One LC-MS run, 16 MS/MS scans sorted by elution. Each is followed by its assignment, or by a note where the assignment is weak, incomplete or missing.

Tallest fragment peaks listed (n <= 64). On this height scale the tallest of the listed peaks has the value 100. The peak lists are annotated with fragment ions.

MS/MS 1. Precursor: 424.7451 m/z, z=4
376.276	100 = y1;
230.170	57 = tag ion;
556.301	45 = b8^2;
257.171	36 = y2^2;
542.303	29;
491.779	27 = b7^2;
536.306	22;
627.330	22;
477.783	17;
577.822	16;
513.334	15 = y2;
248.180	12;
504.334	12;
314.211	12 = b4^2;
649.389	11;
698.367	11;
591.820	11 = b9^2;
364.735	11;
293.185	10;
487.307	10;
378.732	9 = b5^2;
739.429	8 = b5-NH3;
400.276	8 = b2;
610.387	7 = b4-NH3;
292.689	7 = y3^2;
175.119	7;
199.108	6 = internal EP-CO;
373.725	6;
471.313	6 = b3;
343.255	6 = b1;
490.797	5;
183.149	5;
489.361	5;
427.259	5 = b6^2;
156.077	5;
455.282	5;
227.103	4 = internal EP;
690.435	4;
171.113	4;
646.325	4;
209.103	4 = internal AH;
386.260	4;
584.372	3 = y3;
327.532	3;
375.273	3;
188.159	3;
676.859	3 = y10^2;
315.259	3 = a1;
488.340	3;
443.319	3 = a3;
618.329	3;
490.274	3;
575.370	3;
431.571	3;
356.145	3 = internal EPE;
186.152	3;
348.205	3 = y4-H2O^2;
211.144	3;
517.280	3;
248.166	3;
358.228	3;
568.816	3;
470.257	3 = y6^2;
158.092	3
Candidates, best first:
- [TMT6plex]-IGAREPEEAHK[TMT6plex] as its M+1 isotope: 99%
Calculated monoisotopic mass: 1693.9517 Da; Protein: Polynucleotide 5'-hydroxyl-kinase NOL9 (NOL9, Q5SY16); Protein positions: 678-688

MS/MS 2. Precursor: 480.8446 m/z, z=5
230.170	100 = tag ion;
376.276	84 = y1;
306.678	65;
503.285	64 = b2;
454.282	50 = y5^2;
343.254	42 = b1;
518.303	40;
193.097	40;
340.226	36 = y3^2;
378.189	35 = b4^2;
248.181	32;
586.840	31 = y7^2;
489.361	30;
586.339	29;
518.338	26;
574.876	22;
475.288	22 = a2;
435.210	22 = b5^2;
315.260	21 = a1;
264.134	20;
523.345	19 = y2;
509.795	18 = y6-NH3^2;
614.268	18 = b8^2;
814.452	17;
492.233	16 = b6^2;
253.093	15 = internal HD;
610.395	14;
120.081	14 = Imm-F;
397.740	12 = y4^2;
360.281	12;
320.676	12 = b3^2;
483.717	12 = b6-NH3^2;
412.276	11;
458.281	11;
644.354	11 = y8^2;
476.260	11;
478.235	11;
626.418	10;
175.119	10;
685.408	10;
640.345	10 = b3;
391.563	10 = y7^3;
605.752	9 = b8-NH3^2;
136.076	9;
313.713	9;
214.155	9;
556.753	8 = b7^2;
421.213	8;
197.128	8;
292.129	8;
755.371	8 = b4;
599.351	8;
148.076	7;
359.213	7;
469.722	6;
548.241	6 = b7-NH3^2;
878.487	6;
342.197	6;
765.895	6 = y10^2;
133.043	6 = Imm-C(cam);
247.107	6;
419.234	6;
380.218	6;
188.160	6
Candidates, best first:
- [TMT6plex]-LC[Carbamidomethyl]HDNNEDHQLDRFK[TMT6plex] as its M+1 isotope: 99%
Calculated monoisotopic mass: 2398.1854 Da; Protein: RING finger and CHY zinc finger domain-containing protein 1 (RCHY1, Q96PM5); Protein positions: 42-56

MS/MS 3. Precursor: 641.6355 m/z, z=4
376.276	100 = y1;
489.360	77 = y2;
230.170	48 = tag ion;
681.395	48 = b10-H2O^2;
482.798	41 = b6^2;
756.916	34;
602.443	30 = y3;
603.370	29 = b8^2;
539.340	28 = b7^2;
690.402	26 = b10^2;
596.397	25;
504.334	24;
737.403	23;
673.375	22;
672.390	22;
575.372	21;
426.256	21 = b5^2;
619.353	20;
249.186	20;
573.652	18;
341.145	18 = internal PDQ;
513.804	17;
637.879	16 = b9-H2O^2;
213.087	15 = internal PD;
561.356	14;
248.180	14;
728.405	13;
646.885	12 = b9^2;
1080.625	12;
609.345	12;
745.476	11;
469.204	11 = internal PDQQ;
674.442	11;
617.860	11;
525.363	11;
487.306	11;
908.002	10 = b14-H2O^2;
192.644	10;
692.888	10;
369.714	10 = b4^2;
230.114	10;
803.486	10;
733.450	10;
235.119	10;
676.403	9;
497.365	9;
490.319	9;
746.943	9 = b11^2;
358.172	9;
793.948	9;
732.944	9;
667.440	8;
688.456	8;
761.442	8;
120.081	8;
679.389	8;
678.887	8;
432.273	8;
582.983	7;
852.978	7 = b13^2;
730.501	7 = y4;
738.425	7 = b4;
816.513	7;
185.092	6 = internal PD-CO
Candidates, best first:
- [TMT6plex]-RQSHLLLQSSIPDQQLLK[TMT6plex] as its M+1 isotope: 99%
Calculated monoisotopic mass: 2561.5059 Da; Protein: Shootin-1 (SHTN1, A0MZ66); Protein positions: 247-264

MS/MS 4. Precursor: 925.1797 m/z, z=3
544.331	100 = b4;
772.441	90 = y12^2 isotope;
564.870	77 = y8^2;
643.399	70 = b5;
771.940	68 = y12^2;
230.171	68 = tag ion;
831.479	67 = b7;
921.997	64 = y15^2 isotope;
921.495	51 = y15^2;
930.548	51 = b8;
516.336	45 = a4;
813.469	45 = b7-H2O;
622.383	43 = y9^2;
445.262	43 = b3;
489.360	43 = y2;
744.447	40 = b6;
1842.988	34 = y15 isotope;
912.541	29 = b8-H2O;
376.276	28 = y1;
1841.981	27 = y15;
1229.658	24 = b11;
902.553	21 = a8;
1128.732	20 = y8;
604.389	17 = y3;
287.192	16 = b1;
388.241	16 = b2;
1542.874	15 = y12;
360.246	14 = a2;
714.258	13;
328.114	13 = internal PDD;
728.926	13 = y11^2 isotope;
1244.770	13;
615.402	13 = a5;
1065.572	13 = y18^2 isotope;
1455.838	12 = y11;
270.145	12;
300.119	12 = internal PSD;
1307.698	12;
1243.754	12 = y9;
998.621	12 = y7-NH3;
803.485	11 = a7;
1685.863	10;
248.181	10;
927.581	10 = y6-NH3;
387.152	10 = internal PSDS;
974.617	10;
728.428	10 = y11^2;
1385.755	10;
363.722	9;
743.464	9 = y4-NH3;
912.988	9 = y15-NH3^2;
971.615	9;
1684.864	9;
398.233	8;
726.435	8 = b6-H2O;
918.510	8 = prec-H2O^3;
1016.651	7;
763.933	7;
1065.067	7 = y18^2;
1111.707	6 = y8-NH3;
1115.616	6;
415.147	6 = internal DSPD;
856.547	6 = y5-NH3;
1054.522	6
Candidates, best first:
- [TMT6plex]-GTGVVTSVPSDSPDDIAALRDLK[TMT6plex] as its M+2 isotope: 99%
Calculated monoisotopic mass: 2770.5118 Da; Protein: Leucine--tRNA ligase, cytoplasmic (LARS1, Q9P2J5); Protein positions: 385-407

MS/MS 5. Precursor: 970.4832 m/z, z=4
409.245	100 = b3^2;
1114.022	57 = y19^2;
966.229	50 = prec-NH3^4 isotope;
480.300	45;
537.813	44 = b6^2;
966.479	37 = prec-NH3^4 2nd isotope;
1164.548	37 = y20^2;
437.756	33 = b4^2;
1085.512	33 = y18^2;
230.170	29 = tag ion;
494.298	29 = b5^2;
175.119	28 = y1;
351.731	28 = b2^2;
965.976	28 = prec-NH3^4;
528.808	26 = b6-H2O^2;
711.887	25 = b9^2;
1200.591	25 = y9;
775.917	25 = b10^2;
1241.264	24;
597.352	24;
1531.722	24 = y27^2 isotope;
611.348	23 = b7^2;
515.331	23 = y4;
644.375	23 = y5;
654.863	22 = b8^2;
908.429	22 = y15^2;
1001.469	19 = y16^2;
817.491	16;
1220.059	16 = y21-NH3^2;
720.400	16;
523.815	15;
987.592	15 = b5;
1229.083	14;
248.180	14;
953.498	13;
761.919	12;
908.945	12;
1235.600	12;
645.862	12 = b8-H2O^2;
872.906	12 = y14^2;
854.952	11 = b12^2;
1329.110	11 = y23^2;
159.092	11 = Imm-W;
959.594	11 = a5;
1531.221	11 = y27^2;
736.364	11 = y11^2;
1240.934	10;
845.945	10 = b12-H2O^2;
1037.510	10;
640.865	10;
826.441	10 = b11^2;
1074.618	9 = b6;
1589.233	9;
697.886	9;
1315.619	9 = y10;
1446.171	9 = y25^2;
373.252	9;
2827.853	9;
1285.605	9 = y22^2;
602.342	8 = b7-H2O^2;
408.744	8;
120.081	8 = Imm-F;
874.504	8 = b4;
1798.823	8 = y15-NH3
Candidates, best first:
- [TMT6plex]-K[TMT6plex]DDGISFSNQTGPAWAGSERDYTYEELLNR as its M+1 isotope: 99%
Calculated monoisotopic mass: 3876.8961 Da; Protein: Eukaryotic translation initiation factor 2 subunit 2 (EIF2S2, P20042); Protein positions: 153-182

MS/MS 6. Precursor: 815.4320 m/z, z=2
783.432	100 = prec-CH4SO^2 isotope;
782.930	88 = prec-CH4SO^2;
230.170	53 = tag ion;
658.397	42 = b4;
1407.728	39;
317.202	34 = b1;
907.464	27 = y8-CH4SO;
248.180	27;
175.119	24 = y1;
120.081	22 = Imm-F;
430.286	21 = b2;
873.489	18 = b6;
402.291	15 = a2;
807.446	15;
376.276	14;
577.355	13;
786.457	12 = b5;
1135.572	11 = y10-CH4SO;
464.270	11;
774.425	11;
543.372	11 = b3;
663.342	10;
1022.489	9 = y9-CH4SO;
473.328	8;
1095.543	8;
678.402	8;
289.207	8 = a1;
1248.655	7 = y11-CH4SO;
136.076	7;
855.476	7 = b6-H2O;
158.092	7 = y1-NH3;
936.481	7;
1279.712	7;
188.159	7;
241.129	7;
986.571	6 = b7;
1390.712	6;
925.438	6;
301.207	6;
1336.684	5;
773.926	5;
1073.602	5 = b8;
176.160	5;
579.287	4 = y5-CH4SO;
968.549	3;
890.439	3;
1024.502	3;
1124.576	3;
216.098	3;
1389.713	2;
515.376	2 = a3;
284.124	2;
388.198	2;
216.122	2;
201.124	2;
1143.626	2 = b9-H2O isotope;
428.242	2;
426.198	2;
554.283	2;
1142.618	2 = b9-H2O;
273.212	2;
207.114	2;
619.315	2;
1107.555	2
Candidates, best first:
- [TMT6plex]-SILDQSISSFM[Oxidation]R as its M+1 isotope: 99%
Calculated monoisotopic mass: 1627.8442 Da; Protein: Sulfotransferase 1C2 (SULT1C2, O00338); Protein positions: 247-258

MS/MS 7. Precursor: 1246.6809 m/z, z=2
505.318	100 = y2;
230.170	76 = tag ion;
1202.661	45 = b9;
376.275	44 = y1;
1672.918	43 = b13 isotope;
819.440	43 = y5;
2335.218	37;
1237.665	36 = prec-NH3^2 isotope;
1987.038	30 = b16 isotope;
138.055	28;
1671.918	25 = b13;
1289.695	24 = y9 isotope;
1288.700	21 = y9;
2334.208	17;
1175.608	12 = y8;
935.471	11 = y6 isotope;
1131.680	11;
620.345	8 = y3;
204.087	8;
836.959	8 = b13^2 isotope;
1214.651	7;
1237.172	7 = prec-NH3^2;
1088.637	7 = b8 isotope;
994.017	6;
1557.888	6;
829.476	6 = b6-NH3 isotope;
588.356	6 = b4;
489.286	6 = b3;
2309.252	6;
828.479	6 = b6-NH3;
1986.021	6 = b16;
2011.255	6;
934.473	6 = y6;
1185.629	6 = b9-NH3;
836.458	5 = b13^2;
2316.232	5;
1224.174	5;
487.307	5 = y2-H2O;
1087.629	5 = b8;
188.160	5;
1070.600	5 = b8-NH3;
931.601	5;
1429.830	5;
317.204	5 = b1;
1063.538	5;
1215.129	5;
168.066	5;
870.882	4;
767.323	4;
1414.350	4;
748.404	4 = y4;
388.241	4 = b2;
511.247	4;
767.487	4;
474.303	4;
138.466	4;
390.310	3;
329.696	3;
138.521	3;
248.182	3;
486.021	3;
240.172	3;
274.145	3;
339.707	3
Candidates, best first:
- [TMT6plex]-SATVTRLEDLLQDAQDEK[TMT6plex] as its M+2 isotope: 99%
Calculated monoisotopic mass: 2489.3379 Da; Protein: Plectin (PLEC, Q15149); Protein positions: 891-908

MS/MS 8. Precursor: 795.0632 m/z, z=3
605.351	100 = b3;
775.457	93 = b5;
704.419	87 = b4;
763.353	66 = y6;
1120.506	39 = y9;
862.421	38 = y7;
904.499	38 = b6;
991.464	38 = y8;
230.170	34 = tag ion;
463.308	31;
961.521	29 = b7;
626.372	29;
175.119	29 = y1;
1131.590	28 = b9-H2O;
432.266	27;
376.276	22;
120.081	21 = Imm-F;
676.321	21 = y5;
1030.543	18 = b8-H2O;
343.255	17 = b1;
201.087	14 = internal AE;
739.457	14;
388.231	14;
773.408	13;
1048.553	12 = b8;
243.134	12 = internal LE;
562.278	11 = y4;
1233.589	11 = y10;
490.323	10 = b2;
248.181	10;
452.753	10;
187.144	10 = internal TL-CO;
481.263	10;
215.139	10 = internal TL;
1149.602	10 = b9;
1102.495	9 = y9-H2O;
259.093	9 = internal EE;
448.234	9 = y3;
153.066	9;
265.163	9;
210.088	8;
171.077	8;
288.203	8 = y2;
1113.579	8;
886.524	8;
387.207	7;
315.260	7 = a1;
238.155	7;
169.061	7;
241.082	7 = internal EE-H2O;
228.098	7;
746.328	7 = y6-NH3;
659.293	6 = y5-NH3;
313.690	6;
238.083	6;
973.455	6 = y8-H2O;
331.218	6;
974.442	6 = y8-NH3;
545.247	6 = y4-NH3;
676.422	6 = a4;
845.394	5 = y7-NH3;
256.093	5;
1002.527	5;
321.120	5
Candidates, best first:
- [TMT6plex]-LFDVAEGSTLEEVSNNC[Carbamidomethyl]IR as its M+1 isotope: 99%
Calculated monoisotopic mass: 2381.1736 Da; Protein: cGMP-specific 3',5'-cyclic phosphodiesterase (PDE5A, O76074); Protein positions: 204-222

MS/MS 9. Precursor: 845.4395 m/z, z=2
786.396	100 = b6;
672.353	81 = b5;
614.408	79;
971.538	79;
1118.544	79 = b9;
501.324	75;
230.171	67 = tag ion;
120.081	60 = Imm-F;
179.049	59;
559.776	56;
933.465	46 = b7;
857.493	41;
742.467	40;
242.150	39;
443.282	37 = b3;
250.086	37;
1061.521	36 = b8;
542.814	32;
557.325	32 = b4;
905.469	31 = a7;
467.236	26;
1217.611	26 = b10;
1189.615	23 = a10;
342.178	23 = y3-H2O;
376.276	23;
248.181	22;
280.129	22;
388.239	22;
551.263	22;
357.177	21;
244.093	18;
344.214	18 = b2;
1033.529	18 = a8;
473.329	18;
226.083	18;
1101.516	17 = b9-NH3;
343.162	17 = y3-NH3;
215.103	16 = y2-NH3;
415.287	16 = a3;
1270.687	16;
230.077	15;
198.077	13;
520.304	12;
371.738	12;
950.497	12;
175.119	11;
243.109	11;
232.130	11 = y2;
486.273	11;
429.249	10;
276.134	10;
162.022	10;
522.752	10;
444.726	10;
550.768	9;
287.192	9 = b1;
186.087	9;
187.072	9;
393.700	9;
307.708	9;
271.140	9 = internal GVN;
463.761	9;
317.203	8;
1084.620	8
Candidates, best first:
- [TMT6plex]-GGVNDNFQGVLQNV: 99%
Calculated monoisotopic mass: 1688.8685 Da; Protein: Thrombospondin-1 (THBS1, P07996); Protein positions: 202-215; Termini: one end was not made by the enzyme

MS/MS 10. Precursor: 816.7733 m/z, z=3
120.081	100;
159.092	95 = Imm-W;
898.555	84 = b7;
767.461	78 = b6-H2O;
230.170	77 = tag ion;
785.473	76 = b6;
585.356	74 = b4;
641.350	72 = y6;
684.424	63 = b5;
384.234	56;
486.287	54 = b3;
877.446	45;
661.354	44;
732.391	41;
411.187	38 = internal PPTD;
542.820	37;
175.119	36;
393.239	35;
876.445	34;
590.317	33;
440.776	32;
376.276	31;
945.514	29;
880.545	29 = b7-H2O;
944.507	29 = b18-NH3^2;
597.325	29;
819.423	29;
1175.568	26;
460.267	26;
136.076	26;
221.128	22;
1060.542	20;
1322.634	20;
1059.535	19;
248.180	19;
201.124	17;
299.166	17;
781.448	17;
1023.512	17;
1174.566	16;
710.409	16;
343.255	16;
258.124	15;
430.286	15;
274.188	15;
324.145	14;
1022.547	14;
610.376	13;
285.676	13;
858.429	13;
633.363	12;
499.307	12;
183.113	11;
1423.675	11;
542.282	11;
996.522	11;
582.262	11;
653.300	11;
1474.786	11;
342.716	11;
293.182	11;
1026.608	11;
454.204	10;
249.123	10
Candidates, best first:
- [TMT6plex]-AGQVVTIWAAGAGATHSPPTDLV: 90%
Calculated monoisotopic mass: 2447.3012 Da; Protein: Prelamin-A/C (LMNA, P02545); Protein positions: 491-513; Termini: one end was not made by the enzyme

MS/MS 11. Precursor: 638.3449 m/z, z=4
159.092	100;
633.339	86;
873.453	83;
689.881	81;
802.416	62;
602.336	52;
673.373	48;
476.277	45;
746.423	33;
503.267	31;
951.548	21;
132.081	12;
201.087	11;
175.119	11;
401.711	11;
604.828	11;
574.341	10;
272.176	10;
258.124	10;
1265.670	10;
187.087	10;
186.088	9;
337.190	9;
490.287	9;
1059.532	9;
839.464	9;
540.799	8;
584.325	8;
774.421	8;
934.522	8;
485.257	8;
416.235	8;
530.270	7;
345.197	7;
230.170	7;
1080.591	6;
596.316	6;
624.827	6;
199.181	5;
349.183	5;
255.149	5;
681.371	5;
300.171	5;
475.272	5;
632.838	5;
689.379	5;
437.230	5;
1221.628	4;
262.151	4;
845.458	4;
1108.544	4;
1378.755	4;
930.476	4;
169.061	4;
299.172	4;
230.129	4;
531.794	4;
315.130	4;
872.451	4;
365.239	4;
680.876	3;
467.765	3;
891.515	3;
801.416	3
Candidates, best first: no peptide assigned

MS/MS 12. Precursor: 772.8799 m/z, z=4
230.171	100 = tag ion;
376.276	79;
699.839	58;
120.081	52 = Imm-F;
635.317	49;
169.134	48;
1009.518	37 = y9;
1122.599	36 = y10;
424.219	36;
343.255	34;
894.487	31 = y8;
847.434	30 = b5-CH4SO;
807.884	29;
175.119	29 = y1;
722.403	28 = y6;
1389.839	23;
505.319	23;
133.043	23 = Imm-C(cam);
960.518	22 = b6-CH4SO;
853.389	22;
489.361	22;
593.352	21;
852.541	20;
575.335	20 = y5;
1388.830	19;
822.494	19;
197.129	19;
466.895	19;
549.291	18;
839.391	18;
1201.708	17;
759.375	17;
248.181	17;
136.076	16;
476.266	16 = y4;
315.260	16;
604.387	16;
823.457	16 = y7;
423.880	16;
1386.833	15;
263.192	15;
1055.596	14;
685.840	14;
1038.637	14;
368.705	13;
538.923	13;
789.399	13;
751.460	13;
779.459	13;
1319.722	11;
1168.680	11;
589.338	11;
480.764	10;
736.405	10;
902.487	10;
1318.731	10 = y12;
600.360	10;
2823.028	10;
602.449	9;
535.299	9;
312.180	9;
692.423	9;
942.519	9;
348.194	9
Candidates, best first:
- [TMT6plex]-M[Oxidation]QMFQLHGDEFC[Carbamidomethyl]PVLDATFVMVAR as its M+1 isotope: 55%
- [TMT6plex]-MQM[Oxidation]FQLHGDEFC[Carbamidomethyl]PVLDATFVMVAR as its M+1 isotope: 30%
Localization is not certain.
Protein: Acyl-coenzyme A thioesterase 9, mitochondrial (ACOT9, Q9Y305); Protein positions: 183-206

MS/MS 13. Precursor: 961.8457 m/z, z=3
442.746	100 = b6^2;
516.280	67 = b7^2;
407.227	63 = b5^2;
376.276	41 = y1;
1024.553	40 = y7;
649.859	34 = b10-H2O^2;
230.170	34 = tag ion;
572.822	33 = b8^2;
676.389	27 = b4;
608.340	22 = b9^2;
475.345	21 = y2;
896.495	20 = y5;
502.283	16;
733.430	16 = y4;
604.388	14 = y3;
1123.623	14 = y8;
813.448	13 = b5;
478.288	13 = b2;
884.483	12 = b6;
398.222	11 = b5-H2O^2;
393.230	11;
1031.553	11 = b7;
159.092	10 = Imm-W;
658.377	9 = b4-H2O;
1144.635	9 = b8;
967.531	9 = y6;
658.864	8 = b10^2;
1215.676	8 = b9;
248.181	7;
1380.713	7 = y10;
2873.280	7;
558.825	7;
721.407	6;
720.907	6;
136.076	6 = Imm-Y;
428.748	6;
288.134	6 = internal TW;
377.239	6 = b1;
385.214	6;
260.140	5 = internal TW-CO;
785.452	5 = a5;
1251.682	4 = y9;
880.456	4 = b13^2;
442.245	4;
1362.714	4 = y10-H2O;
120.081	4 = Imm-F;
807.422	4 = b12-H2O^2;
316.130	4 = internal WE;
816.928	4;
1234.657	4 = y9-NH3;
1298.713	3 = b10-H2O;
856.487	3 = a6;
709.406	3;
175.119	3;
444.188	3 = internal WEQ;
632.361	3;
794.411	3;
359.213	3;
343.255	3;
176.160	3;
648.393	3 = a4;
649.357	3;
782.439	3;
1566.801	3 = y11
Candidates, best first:
- [TMT6plex]-FTPTHAFLATWEQVGAYEEVK[TMT6plex] as its M+1 isotope: 99%
Calculated monoisotopic mass: 2881.5056 Da; Protein: Nidogen-2 (NID2, Q14112); Protein positions: 150-170

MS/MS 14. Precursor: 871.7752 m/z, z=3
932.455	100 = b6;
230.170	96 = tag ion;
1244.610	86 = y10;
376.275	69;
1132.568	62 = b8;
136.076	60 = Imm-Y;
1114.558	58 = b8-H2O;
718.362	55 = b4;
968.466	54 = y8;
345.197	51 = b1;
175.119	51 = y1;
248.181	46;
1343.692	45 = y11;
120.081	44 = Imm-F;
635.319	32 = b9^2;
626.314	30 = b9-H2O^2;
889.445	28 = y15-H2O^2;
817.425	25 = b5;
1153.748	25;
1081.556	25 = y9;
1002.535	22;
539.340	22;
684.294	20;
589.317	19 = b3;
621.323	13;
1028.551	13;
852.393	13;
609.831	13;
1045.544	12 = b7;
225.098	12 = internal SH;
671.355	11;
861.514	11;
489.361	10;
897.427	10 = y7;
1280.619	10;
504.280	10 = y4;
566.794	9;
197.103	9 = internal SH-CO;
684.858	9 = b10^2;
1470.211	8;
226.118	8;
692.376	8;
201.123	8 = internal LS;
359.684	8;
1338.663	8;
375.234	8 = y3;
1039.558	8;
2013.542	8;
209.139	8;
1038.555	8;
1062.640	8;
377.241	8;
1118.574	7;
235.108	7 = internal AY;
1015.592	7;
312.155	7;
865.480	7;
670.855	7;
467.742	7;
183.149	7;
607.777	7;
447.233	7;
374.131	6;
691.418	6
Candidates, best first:
- [TMT6plex]-DPFEVDLSHVYLAYTEESLR as its M+1 isotope: 99%
Calculated monoisotopic mass: 2611.3009 Da; Protein: Kinesin-like protein KIF3A (KIF3A, Q9Y496); Protein positions: 642-661

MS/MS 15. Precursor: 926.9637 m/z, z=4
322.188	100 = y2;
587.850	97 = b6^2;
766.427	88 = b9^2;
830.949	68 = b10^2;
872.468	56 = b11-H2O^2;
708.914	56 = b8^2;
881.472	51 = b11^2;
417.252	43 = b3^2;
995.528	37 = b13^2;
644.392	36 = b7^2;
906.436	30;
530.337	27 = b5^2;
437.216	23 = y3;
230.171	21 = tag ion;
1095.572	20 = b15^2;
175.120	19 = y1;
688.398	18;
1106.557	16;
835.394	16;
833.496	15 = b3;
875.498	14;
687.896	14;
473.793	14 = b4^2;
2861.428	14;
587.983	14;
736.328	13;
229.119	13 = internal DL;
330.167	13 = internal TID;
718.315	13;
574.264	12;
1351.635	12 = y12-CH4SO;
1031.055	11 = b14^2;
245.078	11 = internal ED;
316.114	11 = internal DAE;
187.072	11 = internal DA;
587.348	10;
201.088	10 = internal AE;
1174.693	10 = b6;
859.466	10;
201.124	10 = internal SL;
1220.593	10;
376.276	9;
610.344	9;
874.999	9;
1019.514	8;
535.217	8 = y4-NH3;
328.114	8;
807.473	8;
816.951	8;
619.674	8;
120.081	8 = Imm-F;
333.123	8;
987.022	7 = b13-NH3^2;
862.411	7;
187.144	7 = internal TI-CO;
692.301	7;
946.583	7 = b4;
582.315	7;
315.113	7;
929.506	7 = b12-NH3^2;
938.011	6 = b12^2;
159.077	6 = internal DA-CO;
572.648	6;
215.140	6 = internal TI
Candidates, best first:
- [TMT6plex]-K[TMT6plex]MDLIDLEDETIDAEVM[Oxidation]NSLAVTMDDFR as its M+1 isotope: 70%
- [TMT6plex]-K[TMT6plex]MDLIDLEDETIDAEVMNSLAVTM[Oxidation]DDFR as its M+1 isotope: 30%
Localization is not certain.
Protein: Transitional endoplasmic reticulum ATPase (VCP, P55072); Protein positions: 426-453

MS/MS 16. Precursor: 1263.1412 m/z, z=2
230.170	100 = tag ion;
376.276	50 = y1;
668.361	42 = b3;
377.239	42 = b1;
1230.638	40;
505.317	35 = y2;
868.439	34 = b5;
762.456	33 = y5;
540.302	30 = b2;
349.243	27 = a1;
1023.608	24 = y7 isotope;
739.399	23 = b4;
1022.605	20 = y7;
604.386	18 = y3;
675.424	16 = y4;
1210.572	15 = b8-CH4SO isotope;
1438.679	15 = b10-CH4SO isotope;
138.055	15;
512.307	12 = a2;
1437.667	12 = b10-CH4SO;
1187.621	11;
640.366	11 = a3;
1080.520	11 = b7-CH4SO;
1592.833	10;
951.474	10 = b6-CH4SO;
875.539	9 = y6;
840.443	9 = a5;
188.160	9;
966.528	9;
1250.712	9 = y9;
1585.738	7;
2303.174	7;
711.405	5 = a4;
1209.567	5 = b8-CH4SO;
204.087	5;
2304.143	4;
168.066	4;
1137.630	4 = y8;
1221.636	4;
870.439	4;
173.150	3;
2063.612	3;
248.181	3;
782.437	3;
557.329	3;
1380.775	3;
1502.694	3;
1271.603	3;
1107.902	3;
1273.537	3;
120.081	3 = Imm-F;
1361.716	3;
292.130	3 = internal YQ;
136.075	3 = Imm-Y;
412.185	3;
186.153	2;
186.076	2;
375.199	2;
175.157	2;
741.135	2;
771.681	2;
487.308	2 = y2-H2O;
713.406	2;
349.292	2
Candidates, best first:
- [TMT6plex]-FYQAEM[Oxidation]EELDFISAVEK[TMT6plex] as its M+2 isotope: 99%
Calculated monoisotopic mass: 2522.2656 Da; Protein: Serpin B6 (SERPINB6, P35237); Protein positions: 113-129

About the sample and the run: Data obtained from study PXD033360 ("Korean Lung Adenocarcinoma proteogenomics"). This one is from Homo sapiens. Conditions of this sample: material: lung tissue; clinical group: never-smoker lung adenocarcinoma without EGFR or ALK alteration; extract: tryptic peptides, high-pH reversed-phase fraction, global proteome; fraction: 9. Proteolytic enzyme: trypsin. The peptide ions were fragmented by HCD; the mass spectrometer was Q Exactive.